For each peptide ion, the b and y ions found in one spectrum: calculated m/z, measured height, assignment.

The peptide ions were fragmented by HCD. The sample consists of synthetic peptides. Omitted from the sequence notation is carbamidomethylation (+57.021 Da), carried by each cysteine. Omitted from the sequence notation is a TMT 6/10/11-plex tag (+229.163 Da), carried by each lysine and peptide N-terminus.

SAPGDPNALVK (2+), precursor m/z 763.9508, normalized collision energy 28
mz 317.202 intens 11 (b1)
mz 376.276 intens 20 (y1)
mz 388.239 intens 37 (b2)
mz 475.344 intens 8 (y2)
mz 570.335 intens 7 (y9^2)
mz 588.428 intens 5 (y3)
mz 605.853 intens 5 (y10^2)
mz 657.341 intens 100 (b5)
mz 659.465 intens 2 (y4)
mz 870.561 intens 85 (y6)
mz 939.473 intens 3 (b8)
mz 1052.557 intens 3 (b9)
mz 1139.662 intens 21 (y9)
mz 1151.626 intens 8 (b10)
mz 1210.699 intens 3 (y10)

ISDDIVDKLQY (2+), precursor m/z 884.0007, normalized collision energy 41
mz 310.140 intens 1 (y2)
mz 343.254 intens 36 (b1)
mz 430.286 intens 13 (b2)
mz 545.313 intens 39 (b3)
mz 660.340 intens 100 (b4)
mz 672.892 intens 14 (b8^2)
mz 729.434 intens 5 (b9^2)
mz 773.424 intens 25 (b5)
mz 780.482 intens 23 (y4)
mz 793.464 intens 3 (b10^2)
mz 872.493 intens 14 (b6)
mz 895.509 intens 9 (y5)
mz 987.520 intens 40 (b7)
mz 994.577 intens 5 (y6)
mz 1107.661 intens 5 (y7)
mz 1222.688 intens 4 (y8)
mz 1424.747 intens 4 (y10)

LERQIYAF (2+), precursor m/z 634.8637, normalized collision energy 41
mz 166.086 intens 73 (y1)
mz 237.123 intens 33 (y2)
mz 343.254 intens 48 (b1)
mz 378.732 intens 97 (b4^2)
mz 435.274 intens 52 (b5^2)
mz 472.297 intens 70 (b2)
mz 516.806 intens 73 (b6^2)
mz 552.324 intens 27 (b7^2)
mz 628.398 intens 100 (b3)
mz 756.457 intens 21 (b4)
mz 797.430 intens 39 (y6)
mz 869.541 intens 18 (b5)
mz 926.473 intens 18 (y7)
mz 1032.604 intens 12 (b6)
mz 1103.641 intens 6 (b7)

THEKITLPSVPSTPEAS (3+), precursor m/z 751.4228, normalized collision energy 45
mz 106.050 intens 10 (y1)
mz 177.087 intens 7 (y2)
mz 306.130 intens 3 (y3)
mz 331.218 intens 18 (b1)
mz 403.182 intens 21 (y4)
mz 468.277 intens 12 (b2)
mz 477.792 intens 49 (b4^2)
mz 504.230 intens 2 (y5)
mz 534.334 intens 48 (b5^2)
mz 584.858 intens 100 (b6^2)
mz 597.319 intens 20 (b3)
mz 641.400 intens 70 (b7^2)
mz 688.315 intens 1 (y7)
mz 689.927 intens 14 (b8^2)
mz 733.443 intens 30 (b9^2)
mz 782.977 intens 4 (b10^2)
mz 954.577 intens 16 (b4)
mz 1067.661 intens 11 (b5)
mz 1168.709 intens 9 (b6)
mz 1281.793 intens 7 (b7)

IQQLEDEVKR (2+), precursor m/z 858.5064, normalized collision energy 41
mz 175.119 intens 86 (y1)
mz 343.254 intens 93 (b1)
mz 471.313 intens 59 (b2)
mz 599.371 intens 62 (b3)
mz 631.445 intens 33 (y3)
mz 712.456 intens 17 (b4)
mz 760.488 intens 100 (y4)
mz 841.498 intens 32 (b5)
mz 875.515 intens 34 (y5)
mz 956.525 intens 69 (b6)
mz 1085.568 intens 41 (b7)
mz 1117.641 intens 34 (y7)
mz 1245.700 intens 14 (y8)
mz 1373.759 intens 29 (y9)
mz 1541.894 intens 40 (b9)